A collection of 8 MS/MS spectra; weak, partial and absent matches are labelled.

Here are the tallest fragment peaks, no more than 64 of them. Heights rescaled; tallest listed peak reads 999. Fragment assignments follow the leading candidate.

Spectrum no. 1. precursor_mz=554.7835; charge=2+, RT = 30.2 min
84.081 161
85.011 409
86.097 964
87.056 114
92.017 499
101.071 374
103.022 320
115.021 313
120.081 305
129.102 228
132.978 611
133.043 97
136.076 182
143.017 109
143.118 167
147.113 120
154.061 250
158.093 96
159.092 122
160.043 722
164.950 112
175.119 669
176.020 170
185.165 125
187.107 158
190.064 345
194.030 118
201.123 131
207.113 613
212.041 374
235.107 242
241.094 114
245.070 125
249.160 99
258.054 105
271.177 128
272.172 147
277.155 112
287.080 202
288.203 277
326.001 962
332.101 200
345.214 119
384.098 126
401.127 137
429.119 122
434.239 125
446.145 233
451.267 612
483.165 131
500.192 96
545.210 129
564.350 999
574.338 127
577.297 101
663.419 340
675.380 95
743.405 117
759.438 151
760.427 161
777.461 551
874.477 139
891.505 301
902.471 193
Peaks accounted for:
m/z 175.12: y1 +R
m/z 288.20: y2 +I
m/z 451.27: y3 +Y
m/z 564.35: y4 +L
m/z 663.42: y5 +V
m/z 777.46: y6 +N
m/z 891.51: y7 +N
m/z 332.10: b2 +[Carbamidomethyl]-C[Carbamidomethyl]N
m/z 446.15: b3 +N
m/z 545.21: b4 +V
m/z 158.09: y1-NH3
m/z 271.18: y2-NH3
m/z 434.24: y3-NH3
m/z 874.48: y7-NH3
m/z 429.12: b3-NH3
m/z 190.06: a1
m/z 86.10: imm L/I
m/z 87.06: imm N
m/z 133.04: imm C(cam)
m/z 136.08: imm Y
Best candidate: [Carbamidomethyl]-C[Carbamidomethyl]NNVLYIR
Probability: 90%
Close rivals: none in contention
Mass error: +2.6 ppm
Protein's organism: Homo sapiens
Neutral mass: 1107.552 Da

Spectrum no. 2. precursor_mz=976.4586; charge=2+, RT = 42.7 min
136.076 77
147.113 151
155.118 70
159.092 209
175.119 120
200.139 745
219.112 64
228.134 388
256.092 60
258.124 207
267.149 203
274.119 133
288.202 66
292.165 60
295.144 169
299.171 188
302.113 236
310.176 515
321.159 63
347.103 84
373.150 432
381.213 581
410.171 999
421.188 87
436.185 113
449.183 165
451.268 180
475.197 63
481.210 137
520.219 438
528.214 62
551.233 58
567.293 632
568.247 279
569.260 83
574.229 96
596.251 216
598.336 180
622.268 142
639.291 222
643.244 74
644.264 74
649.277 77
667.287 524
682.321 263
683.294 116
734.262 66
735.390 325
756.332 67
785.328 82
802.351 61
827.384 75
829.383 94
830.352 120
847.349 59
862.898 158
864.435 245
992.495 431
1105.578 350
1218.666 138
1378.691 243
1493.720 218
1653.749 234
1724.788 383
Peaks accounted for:
m/z 175.12: y1 +R
m/z 288.20: y2 +L
m/z 451.27: y3 +Y
m/z 598.34: y4 +F
m/z 735.39: y5 +H
m/z 864.44: y6 +E
m/z 992.50: y7 +Q
m/z 1105.58: y8 +L
m/z 1218.67: y9 +L
m/z 1378.69: y10 +C[Carbamidomethyl]
m/z 1493.72: y11 +D
m/z 1653.75: y12 +C[Carbamidomethyl]
m/z 827.38: y12^2
m/z 1724.79: y13 +A
m/z 862.90: y13^2
m/z 228.13: b2 +[Carbamidomethyl]-AV
m/z 299.17: b3 +A
m/z 574.23: b5 +C[Carbamidomethyl]D
m/z 734.26: b6 +C[Carbamidomethyl]
m/z 847.35: b7 +L
m/z 200.14: a2
m/z 347.10: internal AC[Carbamidomethyl]D
m/z 136.08: imm Y
Best candidate: [Carbamidomethyl]-AVAC[Carbamidomethyl]DC[Carbamidomethyl]LLQEHFYLR
Probability: 65%
Close rivals: none of these (35%)
Neutral mass: 1950.903 Da

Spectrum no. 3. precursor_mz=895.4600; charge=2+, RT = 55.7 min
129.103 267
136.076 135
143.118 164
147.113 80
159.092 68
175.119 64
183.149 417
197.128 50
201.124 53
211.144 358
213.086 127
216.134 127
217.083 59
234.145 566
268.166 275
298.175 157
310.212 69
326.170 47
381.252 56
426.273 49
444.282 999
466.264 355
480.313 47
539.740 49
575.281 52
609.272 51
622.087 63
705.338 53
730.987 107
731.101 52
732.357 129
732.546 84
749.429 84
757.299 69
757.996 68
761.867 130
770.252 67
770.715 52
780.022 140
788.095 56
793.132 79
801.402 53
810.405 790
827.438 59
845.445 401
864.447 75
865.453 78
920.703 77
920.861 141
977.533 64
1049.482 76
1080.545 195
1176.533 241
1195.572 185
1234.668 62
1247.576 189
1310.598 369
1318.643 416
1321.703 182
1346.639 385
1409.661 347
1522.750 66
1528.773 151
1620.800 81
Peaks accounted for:
m/z 147.11: y1 +K
m/z 234.15: y2 +S
m/z 444.28: y4 +PI
m/z 1195.57: y11
m/z 1310.60: y12 +D
m/z 1409.66: y13 +V
m/z 705.34: y13^2
m/z 1522.75: y14 +L
m/z 810.41: y15^2 +P
m/z 268.17: b3 +GLP
m/z 381.25: b4 +L
m/z 480.31: b5 +V
m/z 732.36: b7 +DD[Cation:Na]
m/z 1247.58: b12
m/z 1346.64: b13 +V
m/z 129.10: y1-H2O
m/z 216.13: y2-H2O
m/z 426.27: y4-H2O
m/z 801.40: y15-H2O^2
m/z 143.12: a2
m/z 1318.64: a13
m/z 183.15: internal LP-CO
m/z 197.13: internal VP
m/z 201.12: internal TV
m/z 211.14: internal LP
m/z 298.18: internal TVP
m/z 310.21: internal PLV
m/z 159.09: imm W
Best candidate: GLPLVDDGGWNTVPISK, carrying a sodium ion in place of a proton (+21.982 Da) at an undetermined site
Probability: 90%
Close rivals: none in contention
Protein's organism: Homo sapiens
Neutral mass: 1788.905 Da

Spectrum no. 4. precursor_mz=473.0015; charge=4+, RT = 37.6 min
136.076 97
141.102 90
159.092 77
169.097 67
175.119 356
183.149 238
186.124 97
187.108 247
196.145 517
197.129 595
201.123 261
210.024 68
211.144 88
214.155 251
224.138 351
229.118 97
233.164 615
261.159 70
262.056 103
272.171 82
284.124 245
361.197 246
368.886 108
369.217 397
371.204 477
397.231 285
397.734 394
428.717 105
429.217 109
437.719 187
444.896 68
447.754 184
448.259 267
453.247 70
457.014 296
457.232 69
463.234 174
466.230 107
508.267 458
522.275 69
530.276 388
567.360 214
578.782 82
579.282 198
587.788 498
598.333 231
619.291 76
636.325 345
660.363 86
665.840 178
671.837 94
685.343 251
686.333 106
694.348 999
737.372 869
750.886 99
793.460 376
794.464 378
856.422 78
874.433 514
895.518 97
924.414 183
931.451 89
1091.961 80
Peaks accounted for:
m/z 175.12: y1 +R
m/z 361.20: y2 +W
m/z 508.27: y3 +F
m/z 636.33: y4 +Q
m/z 737.37: y5 +T
m/z 874.43: y6 +H
m/z 437.72: y6^2
m/z 530.28: y7^2 +K[Carbamidomethyl]
m/z 587.79: y8^2 +D
m/z 665.84: y10^2 +GV
m/z 694.35: y11^2 +G
m/z 463.23: y11^3
m/z 750.89: y12^2 +L
m/z 619.29: y4-NH3
m/z 856.42: y6-H2O
m/z 428.72: y6-H2O^2
m/z 578.78: y8-H2O^2
m/z 579.28: y8-NH3^2
m/z 685.34: y11-H2O^2
m/z 224.14: b2-H2O
m/z 371.20: b3-H2O
m/z 598.33: b6-H2O
m/z 214.16: a2
m/z 233.16: internal IF-CO
m/z 261.16: internal IF
m/z 159.09: imm W
m/z 429.22: y6-H2O^2+i
Best candidate: QIFLGGVDK[Carbamidomethyl]HTQFWR
Probability: 65%
Close rivals: QIFLGGVD[Carbamidomethyl]KHTQFWR (5%); none of these (30%)
These differ only in where the modification sits.
Neutral mass: 1887.977 Da

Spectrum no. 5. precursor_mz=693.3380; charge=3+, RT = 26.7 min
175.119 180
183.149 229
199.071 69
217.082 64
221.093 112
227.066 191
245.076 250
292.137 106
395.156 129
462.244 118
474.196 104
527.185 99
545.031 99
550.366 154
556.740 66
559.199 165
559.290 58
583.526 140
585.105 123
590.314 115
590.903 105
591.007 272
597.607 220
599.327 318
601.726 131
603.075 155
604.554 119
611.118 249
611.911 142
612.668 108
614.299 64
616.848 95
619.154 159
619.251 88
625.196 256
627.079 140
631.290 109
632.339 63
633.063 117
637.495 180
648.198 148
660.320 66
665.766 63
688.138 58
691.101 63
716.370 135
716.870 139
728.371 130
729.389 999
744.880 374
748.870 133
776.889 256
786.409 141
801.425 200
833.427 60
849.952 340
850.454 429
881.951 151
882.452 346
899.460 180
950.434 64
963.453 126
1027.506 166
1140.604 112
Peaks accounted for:
m/z 175.12: y1 +R
m/z 632.34: y5
m/z 729.39: y6 +P
m/z 963.45: y8 +SM[Oxidation]
m/z 776.89: y13^2
m/z 833.43: y14^2 +I
m/z 881.95: y15^2 +P
m/z 245.08: b2 +ED
m/z 899.46: y8-CH4SO
m/z 1140.60: y10-CH4SO
m/z 744.88: y13-CH4SO^2
m/z 801.43: y14-CH4SO^2
m/z 849.95: y15-CH4SO^2
m/z 227.07: b2-H2O
m/z 395.16: b4-H2O
m/z 217.08: a2
m/z 462.24: internal IGPH[Carbamidomethyl]
m/z 850.45: y15-CH4SO^2+i
Best candidate: EDAPIGPH[Carbamidomethyl]LQSM[Oxidation]PSEQIR
Probability: 35%
Close rivals: none of these (65%)
Neutral mass: 2076.992 Da

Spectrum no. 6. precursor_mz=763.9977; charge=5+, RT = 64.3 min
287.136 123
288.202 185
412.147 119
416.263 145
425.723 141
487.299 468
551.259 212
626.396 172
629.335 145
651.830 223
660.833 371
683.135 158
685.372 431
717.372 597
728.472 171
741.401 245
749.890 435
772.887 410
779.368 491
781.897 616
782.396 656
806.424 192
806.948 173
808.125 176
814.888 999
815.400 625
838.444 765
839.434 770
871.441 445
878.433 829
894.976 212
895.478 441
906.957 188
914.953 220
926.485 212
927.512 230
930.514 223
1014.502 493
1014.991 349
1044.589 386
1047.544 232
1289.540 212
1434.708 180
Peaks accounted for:
m/z 288.20: y2 +LR
m/z 416.26: y3 +Q
m/z 487.30: y4 +A
m/z 728.47: y6 +LK
m/z 1044.59: y9 +NSD
m/z 660.83: y11^2 +EM[Oxidation]
m/z 717.37: y12^2 +L
m/z 781.90: y13^2 +E
m/z 838.44: y14^2 +L
m/z 894.98: y15^2 +L
m/z 930.51: y16^2 +A
m/z 814.89: b15^2
m/z 871.44: b16^2 +I
m/z 914.95: b17^2 +S
m/z 1014.50: b19^2 +QA
m/z 651.83: y11-H2O^2
m/z 685.37: y12-CH4SO^2
m/z 772.89: y13-H2O^2
m/z 1434.71: b26-H2O^2
m/z 287.14: internal SQA
m/z 782.40: y13^2+i
m/z 895.48: y15^2+i
Best candidate: IVKPN[Deamidated]GEKPDEFESGISQALLELEM[Oxidation]NSDLKAQLR
Probability: 70%
Close rivals: none of these (30%)
Neutral mass: 3814.952 Da

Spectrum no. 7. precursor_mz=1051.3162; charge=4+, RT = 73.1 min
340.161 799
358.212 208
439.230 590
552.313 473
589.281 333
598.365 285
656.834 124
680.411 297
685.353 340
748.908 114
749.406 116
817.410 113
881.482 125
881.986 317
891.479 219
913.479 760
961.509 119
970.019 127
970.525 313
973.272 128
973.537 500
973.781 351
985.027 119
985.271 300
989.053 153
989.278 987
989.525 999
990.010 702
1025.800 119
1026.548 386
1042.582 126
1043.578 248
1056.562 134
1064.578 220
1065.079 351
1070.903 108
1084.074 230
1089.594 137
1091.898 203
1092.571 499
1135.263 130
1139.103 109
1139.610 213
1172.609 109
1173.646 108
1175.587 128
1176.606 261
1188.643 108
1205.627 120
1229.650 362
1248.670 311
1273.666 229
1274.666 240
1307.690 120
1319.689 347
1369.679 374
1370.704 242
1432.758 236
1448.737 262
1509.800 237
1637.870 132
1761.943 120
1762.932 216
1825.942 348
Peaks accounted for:
m/z 589.28: y5
m/z 1175.59: y10
m/z 656.83: y11^2 +H
m/z 1369.68: y12 +G
m/z 685.35: y12^2
m/z 1825.94: y16
m/z 913.48: y16^2
m/z 970.02: y17^2 +L
m/z 1026.55: y18^2 +L
m/z 1084.07: y19^2 +N[Deamidated]
m/z 1229.65: y21^2 +YQ
m/z 1637.87: y28^2
m/z 1172.61: y30^3 +LK
m/z 1205.63: y31^3 +V
m/z 989.28: y34^4 +PNQ
m/z 1319.69: b34^3
m/z 1761.94: y16-CH4SO
m/z 881.48: y16-CH4SO^2
m/z 961.51: y17-NH3^2
m/z 1139.10: y20-H2O^2
m/z 1139.61: y20-NH3^2
m/z 1509.80: b13-H2O
m/z 340.16: internal PNQ
m/z 358.21: internal PFL
m/z 439.23: internal PNQV
m/z 552.31: internal PNQVL
m/z 680.41: internal PNQVLK
m/z 881.99: y16-CH4SO^2+i
m/z 970.53: y17^2+i
m/z 989.53: y34^4+i
m/z 1762.93: y16-CH4SO+i
Best candidate: VFPNQVLKPFLEDSKYQN[Deamidated]LLPLFVGHNM[Oxidation]LLVSEEPK at M+2
Probability: 65%
Close rivals: VFPNQVLKPFLEDSKYQNLLPLFVGHNM[Oxidation]LLVSEEPK at M+3 (20%)
The extra dalton could be deamidation or an isotope peak.
Protein's organism: Homo sapiens
Neutral mass: 4201.236 Da (M+2 peak)

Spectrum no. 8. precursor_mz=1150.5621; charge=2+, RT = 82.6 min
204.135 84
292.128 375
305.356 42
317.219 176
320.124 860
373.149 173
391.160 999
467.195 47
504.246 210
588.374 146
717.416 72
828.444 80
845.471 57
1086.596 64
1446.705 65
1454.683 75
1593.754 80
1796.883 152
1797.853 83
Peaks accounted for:
m/z 204.14: y2 +GK
m/z 317.22: y3 +L
m/z 588.37: y6 +GTL
m/z 717.42: y7 +E
m/z 845.47: y8 +Q
m/z 1796.88: y16
m/z 320.12: b2 +[Carbamidomethyl]-DF
m/z 391.16: b3 +A
m/z 504.25: b4 +I
m/z 828.44: y8-NH3
m/z 373.15: b3-H2O
m/z 292.13: a2
m/z 467.20: internal FGFD
Best candidate: [Carbamidomethyl]-DFAIFGFDEDLQQEGTLLGK
Probability: 35%
Close rivals: none of these (65%)
Neutral mass: 2299.110 Da

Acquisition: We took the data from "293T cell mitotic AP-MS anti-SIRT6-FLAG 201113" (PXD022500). This sample is of Homo sapiens origin. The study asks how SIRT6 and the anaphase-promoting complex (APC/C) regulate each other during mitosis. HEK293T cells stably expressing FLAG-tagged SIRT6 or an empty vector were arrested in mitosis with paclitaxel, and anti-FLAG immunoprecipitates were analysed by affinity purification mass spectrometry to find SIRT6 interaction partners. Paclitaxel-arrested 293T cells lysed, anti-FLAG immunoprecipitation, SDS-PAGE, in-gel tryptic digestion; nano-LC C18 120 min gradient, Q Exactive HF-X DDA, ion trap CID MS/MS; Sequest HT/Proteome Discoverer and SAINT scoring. Recorded for this sample: strain: HEK293T; material: cells; treatment: paclitaxel (mitotic arrest); time: mitosis; medium: DMEM with 10% fetal bovine serum; extract: anti-FLAG immunoprecipitation, in-gel digest. For digestion, trypsin was used. Fragmentation type: HCD.